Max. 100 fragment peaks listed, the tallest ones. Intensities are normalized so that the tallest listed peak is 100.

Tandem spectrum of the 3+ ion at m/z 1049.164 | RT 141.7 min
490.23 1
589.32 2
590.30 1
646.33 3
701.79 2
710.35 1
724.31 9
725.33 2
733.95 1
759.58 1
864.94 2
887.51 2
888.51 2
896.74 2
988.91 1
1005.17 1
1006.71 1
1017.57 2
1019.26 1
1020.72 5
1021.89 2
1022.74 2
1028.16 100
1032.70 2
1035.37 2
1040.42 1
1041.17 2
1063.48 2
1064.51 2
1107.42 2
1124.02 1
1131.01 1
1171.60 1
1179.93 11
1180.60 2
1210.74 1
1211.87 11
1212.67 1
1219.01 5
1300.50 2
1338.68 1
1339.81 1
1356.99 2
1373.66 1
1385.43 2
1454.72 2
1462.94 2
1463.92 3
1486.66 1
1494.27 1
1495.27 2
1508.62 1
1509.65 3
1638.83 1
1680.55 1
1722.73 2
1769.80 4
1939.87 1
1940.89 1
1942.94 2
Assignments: {"y5": 724.31, "y16^2": 1020.72, "y20^2": 1219.01, "y23^2 +GLY": 1385.43, "b14^2": 896.74, "b19^2": 1211.87, "b14-H2O^2": 887.51, "y5 isotope": 725.33}
Candidate: [+229.1629]-M[+15.9949]GLYPGLEGFRPVEQC[+57.0215]NLDYC[+57.0215]PER
Assignment confidence: 90%
Molecular formula: C134[13C]4H210N35[15N]O42S3
Calculated monoisotopic mass: 3144.4670 Da
Matched intensity: 17%
From protein: Alpha-ketoglutarate-dependent dioxygenase alkB homolog 4 (ALKBH4, Q9NXW9)
Location: 139-162
Taxon: Homo sapiens
Order taken from the database: G2-Y4, P5-E8, G9-E14, Q15-D19, Y20-R24

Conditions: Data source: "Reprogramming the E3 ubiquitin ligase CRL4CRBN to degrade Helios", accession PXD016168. Sample organism: Homo sapiens. Conditions of this sample: run type: fraction series; strain: Jurkat; material: cells; health: T-cell acute lymphoblastic leukemia cell line; time: 4 hours; tmt channels: vehicle (DMSO) x3, ALV1 1 µM, ALV2 1 µM; fraction: 5. Protease: trypsin. Fragmentation: CID; instrument: Orbitrap Fusion Lumos. Fragments were measured at unit resolution, so match them within 0.5 m/z.